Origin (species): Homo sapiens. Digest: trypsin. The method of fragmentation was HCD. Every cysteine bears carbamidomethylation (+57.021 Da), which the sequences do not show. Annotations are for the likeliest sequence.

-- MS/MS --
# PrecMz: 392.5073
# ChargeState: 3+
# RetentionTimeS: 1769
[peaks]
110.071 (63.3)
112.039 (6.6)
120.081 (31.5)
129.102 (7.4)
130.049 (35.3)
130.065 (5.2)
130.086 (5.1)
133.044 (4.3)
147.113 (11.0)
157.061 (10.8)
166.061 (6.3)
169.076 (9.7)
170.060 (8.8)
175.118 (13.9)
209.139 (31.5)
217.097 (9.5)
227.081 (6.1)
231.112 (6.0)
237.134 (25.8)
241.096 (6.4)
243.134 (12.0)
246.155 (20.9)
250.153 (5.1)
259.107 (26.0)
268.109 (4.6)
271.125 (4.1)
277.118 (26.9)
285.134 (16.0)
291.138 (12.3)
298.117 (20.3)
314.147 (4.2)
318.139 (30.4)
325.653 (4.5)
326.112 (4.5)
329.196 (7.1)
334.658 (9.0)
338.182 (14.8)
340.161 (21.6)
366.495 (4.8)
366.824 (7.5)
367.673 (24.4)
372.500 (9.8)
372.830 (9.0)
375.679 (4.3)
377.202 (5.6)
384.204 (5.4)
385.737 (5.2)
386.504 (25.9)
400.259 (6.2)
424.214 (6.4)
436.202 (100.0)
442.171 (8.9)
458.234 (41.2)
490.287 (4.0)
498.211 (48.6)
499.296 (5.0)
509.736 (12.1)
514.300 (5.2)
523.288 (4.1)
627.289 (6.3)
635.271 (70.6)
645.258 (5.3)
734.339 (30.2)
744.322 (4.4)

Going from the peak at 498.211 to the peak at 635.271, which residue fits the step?
The difference is 137.060, which corresponds to histidine (H), residue mass 137.059.

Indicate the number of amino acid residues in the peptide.
Residue count: 8.

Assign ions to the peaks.
175.118 y1 +R | 338.182 y2 +Y | 498.211 y3 +C | 635.271 y4 +H | 318.139 y4++ | 734.339 y5 +V | 367.673 y5++ | 436.202 y6++ +H | 291.138 y6+++ | 509.736 y7++ +F | 340.161 y7+++ | 442.171 b3 +(+42.01)-DFH | 271.125 b4++ +V | 241.096 y3-NH3++ | 130.049 a1 | 277.118 a2 | 386.504 p-H2O+++ | 209.139 int. HV-CO | 237.134 int. HV | 285.134 int. FH | 384.204 int. FHV | 110.071 immonium H | 120.081 immonium F | 133.044 immonium C(cam)

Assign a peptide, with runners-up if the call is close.
(+42.01)-DFHVHCYR
P(correct): 99%